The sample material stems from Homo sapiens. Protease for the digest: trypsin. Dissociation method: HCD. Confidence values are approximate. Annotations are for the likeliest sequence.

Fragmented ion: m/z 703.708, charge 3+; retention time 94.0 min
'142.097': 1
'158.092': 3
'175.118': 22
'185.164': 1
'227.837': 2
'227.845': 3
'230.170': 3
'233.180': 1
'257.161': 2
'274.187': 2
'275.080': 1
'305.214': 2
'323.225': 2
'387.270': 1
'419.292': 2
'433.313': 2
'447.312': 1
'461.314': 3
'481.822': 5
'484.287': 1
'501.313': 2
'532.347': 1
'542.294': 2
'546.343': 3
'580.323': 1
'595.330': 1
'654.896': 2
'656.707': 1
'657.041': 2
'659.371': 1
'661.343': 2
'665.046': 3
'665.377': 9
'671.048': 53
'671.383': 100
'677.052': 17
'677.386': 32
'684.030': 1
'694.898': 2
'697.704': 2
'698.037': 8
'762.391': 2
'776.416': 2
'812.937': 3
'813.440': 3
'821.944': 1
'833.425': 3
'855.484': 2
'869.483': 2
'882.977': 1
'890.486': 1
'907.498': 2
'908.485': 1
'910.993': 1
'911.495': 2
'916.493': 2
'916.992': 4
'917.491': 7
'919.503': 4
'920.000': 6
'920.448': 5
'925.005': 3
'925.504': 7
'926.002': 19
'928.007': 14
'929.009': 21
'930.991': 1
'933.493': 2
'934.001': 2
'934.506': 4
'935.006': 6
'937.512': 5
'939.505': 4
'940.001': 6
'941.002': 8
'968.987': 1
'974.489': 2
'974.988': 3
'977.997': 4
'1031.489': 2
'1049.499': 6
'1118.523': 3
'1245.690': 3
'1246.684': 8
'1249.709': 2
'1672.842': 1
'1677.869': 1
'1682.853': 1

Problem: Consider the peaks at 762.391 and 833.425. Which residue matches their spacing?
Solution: That is a gap of 71.034, so it matches alanine (A) (residue mass 71.037).

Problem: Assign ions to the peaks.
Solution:
- y1 +R, 175.118
- y2 +V, 274.187
- y3 +L, 387.270
- y4 +N, 501.313
- y5 +C[+57.0215], 661.343
- y6 +T, 762.391
- y7 +A, 833.425
- y9 +ES, 1049.499
- b1 +[+304.2071]-R, 461.314
- b2++ +K[+304.2071], 447.312
- b4++ +S[+79.9663]E, 595.330
- y1-NH3, 158.092
- y2-NH3, 257.161
- y4-NH3, 484.287
- y9-H2O, 1031.489
- y10-H3PO4, 1118.523
- b3-H3PO4++, 481.822
- b4-H3PO4++, 546.343
- b9-H3PO4++, 812.937
- b10-H3PO4++, 869.483
- parent-H3PO4+++, 671.048
- parent-H2O+++, 697.704
- parent-NH3+++, 698.037
- intact tag, 305.214
- parent-H3PO4+++ isotope, 671.383
- b9-H3PO4++ isotope, 813.440

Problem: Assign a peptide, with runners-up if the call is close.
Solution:
- [+304.2071]-RK[+304.2071]S[+79.9663]ESATC[+57.0215]NLVR, probability 99%